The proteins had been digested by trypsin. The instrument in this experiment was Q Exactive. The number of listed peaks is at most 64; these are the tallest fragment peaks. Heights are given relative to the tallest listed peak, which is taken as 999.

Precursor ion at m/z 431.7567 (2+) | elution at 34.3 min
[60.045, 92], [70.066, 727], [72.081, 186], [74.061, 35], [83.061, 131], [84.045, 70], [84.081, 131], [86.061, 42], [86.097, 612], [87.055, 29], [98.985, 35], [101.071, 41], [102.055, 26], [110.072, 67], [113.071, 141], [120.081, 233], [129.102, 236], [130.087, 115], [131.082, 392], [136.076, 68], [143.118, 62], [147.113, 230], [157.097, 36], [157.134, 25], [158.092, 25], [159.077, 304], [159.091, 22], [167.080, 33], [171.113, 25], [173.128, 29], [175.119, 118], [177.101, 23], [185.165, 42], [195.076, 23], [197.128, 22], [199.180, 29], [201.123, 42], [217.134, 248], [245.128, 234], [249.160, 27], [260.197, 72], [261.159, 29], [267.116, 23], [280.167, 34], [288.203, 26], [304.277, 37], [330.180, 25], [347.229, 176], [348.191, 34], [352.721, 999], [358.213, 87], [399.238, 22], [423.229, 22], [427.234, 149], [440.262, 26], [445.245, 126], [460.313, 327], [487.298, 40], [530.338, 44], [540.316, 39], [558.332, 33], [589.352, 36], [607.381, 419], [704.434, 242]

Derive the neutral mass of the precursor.
Neutral mass = 2 × (m/z − 1.00728) = 861.499 Da.

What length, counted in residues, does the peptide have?
A total of 8 residues.

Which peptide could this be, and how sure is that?
ASPFLSLK
P(correct): 99%

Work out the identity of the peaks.
y1 147.113, y2 260.197, y3 347.229, y4 460.313, y5 607.381, y6 704.434, y6^2+ 352.721, b2 159.077, y1-18 129.102, y1-17 130.087, a2 131.082, internal-LS-28 173.128, internal-LS 201.123, internal-PF-28 217.134, internal-PF 245.128, internal-FL 261.159, internal-FLS-18 330.180, internal-FLS 348.191, internal-PFL 358.213, internal-SPFL 445.245, internal-PFLSL 558.332, imm S 60.045, imm P 70.066, imm K-17 84.081, imm L/I 86.097, imm F 120.081

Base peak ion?
Ion y6^2+ is the peak at m/z 352.721: the last 6 residues (PFLSLK), charge 2+.

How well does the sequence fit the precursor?
The mass error is +3.3 ppm, as the calculated m/z is 431.7553.

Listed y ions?
y1, y2, y3, y4, y5 and y6.